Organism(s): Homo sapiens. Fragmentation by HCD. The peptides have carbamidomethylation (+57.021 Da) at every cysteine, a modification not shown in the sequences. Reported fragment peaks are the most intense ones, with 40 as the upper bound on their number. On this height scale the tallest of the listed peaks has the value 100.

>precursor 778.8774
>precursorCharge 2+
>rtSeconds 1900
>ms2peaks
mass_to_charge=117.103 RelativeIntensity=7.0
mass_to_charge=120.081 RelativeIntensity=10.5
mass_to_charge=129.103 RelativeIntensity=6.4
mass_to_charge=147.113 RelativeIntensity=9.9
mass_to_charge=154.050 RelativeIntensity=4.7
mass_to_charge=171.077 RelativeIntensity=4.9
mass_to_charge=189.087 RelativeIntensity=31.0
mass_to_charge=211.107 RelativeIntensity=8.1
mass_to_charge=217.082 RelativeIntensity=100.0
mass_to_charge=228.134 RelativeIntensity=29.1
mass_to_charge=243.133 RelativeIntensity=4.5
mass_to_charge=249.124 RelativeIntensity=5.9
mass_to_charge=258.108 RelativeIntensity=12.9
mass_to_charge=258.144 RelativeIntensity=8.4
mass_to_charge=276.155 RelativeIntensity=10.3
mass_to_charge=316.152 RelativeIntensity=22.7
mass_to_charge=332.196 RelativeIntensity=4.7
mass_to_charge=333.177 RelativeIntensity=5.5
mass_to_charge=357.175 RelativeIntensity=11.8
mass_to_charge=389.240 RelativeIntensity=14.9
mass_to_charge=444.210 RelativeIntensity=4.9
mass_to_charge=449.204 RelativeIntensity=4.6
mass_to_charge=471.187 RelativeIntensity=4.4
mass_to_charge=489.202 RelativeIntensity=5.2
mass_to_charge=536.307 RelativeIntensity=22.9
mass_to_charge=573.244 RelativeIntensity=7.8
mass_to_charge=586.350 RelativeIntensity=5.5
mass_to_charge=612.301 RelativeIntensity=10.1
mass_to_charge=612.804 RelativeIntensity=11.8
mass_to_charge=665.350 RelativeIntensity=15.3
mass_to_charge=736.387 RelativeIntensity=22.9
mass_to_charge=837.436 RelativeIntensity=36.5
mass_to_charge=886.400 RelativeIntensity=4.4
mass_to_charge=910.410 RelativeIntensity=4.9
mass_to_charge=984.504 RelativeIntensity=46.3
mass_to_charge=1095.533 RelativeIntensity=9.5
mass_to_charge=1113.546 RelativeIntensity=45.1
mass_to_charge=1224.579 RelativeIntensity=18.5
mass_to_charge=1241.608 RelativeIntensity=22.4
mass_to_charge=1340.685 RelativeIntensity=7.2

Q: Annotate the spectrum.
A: 120.081: immonium F, 129.103: y(1)-H2O, 147.113: y(1), 189.087: a(2), 217.082: b(2), 228.134: internal VQ, 243.133: internal LE, 249.124: internal FT, 258.108: internal QE, 258.144: y(2)-H2O, 276.155: y(2), 316.152: b(3), 357.175: internal EVQ, 389.240: y(3), 444.210: b(4), 449.204: internal EFTA, 536.307: y(4), 612.301: y(10)-H2O²⁺, 612.804: y(10)-H2O²⁺ isotope, 665.350: y(5), 736.387: y(6), 837.436: y(7), 984.504: y(8), 1095.533: y(9)-H2O, 1113.546: y(9), 1224.579: y(10)-NH3, 1241.608: y(10), 1340.685: y(11)

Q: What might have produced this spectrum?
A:
#1 SEVQEFTAEFLEK (99%)